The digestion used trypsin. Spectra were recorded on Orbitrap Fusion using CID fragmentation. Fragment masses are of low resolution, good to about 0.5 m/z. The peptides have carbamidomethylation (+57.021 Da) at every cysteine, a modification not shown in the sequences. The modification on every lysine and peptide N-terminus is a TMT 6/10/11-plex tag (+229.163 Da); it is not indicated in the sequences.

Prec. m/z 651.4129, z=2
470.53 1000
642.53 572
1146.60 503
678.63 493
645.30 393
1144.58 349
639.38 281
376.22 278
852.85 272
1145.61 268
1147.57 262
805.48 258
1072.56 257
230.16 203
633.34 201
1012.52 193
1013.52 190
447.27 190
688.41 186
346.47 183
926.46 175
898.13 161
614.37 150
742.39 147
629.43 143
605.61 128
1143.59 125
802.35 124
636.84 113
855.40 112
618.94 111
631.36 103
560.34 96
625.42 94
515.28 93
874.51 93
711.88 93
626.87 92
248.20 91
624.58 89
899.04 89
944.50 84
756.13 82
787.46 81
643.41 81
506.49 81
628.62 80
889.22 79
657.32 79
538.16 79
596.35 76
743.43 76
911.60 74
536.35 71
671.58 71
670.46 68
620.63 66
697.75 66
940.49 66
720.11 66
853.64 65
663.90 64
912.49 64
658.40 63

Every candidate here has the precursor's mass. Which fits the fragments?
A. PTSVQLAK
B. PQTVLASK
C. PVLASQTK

A, which is PTSVQLAK.

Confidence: 0.99
Ions assigned: 376.22 (y1), 447.27 (y2), 515.28 (b3), 560.34 (y3), 596.35 (b4-H2O), 614.37 (b4), 642.53 (parent-H2O(2+)), 670.46 (y4-H2O), 688.41 (y4), 742.39 (b5), 743.43 (b5 iso1), 787.46 (y5), 855.40 (b6), 874.51 (y6), 926.46 (b7)